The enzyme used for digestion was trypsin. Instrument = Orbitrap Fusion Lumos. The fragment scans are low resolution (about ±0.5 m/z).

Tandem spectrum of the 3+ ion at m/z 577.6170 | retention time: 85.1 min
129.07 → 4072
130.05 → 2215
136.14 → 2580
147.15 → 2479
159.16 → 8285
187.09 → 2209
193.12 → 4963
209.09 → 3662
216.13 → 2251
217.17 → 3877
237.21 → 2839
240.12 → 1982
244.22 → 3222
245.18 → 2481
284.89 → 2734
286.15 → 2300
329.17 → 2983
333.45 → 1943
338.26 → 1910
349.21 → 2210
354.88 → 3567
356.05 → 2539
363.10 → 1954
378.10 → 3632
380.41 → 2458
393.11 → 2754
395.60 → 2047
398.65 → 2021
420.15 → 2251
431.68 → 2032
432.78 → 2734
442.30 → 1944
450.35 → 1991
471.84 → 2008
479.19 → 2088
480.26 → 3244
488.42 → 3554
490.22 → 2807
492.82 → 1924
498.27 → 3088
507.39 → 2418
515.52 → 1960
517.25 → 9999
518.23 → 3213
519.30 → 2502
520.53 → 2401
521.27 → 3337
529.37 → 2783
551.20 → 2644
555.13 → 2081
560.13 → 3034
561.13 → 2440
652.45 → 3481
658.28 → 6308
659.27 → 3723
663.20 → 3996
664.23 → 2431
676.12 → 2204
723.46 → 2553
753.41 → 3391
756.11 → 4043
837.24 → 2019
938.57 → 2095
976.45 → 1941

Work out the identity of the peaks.
147.15 = y1 +K; 349.21 = y3 +TT; 450.35 = y4 +T; 551.20 = y5 +T; 652.45 = y6 +T; 723.46 = y7 +A; 837.24 = y8 +N; 216.13 = b2 +QS; 329.17 = b3 +I; 129.07 = y1-H2O; 479.19 = b4-NH3; 398.65 = b8-H3PO4++

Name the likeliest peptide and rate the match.
QSIS[Phospho]PTLSNATTTTTK, 85% or QSISPT[Phospho]LSNATTTTTK, 5%
The fragments leave the site open.

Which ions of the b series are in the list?
b2 and b3.

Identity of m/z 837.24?
That's y8 at m/z 837.24, in other words the last 8 residues (NATTTTTK), charge 1+.